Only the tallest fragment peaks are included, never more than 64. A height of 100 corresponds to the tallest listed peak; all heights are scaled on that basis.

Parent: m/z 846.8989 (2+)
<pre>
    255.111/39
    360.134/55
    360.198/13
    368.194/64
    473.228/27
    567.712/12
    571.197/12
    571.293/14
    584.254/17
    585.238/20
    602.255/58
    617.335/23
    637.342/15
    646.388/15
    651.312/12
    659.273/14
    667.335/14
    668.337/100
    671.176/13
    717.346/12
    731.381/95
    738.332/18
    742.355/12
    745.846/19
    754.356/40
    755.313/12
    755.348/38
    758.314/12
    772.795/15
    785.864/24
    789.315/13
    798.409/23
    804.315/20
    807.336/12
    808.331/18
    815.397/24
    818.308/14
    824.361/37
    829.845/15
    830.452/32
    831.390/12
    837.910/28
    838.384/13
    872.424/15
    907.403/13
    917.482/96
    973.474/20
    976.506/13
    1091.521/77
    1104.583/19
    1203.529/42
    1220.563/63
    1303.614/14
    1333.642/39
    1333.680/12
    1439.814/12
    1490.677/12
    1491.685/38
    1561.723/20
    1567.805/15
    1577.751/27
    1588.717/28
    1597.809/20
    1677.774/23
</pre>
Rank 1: NAC(pam)IEC(pam)SVNQNSIR, 0.99
Modifications: propionamide on C3 and propionamide on C6
Chemical formula: C66H113N23O25S2
Monoisotopic mass: 1691.7719 Da
Backbone bonds with an ion: 8 of 13
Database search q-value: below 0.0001
Measured neutral mass: 1691.783 Da
Peak assignments:
y5	617.335
y6	731.381
y7	830.452
y8	917.482
y9	1091.521
y10	1220.563
y11	1333.642
y11^2	667.335
y12^2	754.356
b3	360.134
b5	602.255
y10-NH3	1203.529
y12-NH3	1490.677
y12-NH3^2	745.846
y13-NH3	1561.723
b5-H2O	584.254
b5-NH3	585.238
p-NH3^2	838.384

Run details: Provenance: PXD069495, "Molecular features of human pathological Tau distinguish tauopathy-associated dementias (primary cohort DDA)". The sample was obtained from Homo sapiens. Conditions of this sample: material: cerebral cortex; clinical group: Alzheimer disease; extract: sarkosyl-insoluble fraction. Cleaved with trypsin. The peptides were measured on timsTOF Pro.